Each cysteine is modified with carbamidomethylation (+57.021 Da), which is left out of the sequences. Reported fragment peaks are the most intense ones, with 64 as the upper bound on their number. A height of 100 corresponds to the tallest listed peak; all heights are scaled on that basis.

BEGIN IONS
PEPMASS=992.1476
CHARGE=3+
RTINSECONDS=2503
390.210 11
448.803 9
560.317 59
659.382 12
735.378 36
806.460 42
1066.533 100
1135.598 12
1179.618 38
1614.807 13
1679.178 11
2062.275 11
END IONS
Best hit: AVAGEAHVPFFSM[+15.9949]GGSSFIEMFVGLGASR (very likely, 90%)
Calculated mass: 2973.4153 Da
Mass error: +1.9 ppm
Intensity explained: 88%
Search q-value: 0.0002
Organism: Helicobacter pylori
Measured neutral mass: 2973.421 Da
Marked peaks: 390.210 = y4, 560.317 = y6, 659.382 = y7, 806.460 = y8, 1066.533 = y10, 1179.618 = y11, 1614.807 = y16, 735.378 = b8

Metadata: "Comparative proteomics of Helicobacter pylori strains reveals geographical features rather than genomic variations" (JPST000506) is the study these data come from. Sample conditions: organism: Helicobacter pylori. The sample was digested using trypsin.